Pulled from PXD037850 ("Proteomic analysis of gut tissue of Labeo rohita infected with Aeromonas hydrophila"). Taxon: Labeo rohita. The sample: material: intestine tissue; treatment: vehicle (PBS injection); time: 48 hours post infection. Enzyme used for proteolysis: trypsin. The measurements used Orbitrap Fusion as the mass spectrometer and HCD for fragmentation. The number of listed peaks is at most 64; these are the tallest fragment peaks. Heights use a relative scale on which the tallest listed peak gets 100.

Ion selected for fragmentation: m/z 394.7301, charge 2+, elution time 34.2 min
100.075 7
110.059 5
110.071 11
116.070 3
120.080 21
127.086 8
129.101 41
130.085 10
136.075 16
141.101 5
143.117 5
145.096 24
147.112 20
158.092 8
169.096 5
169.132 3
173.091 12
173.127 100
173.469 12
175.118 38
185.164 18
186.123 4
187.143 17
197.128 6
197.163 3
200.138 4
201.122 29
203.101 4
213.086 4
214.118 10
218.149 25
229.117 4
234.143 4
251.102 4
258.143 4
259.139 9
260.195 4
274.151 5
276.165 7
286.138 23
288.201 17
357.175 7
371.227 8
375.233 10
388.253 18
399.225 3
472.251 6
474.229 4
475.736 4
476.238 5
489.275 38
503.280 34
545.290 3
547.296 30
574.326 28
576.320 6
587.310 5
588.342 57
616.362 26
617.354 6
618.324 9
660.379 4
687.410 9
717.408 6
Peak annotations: 147.112: y1, 218.149: y2, 388.253: y4, 503.280: y5, 616.362: y6, 717.408: y7, 173.091: b2, 129.101: y1-H2O, 130.085: y1-NH3, 200.138: y2-H2O, 201.122: y2-NH3, 371.227: y4-NH3, 145.096: a2, 286.138: IDG internal, 357.175: DGLA internal, 399.225: IDGL internal
Possible sequences:
* ATIDGLAK (high, 99%)
Modified residues: none; Calculated monoisotopic mass: 787.4440 Da; Mass error: +2.1 ppm; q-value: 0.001; Protein match: Aminoacyl tRNA synthase complex-interacting multifunctional 2-like isoform X2 (ROHU_012295, A0A498NC19); Residues: 164-171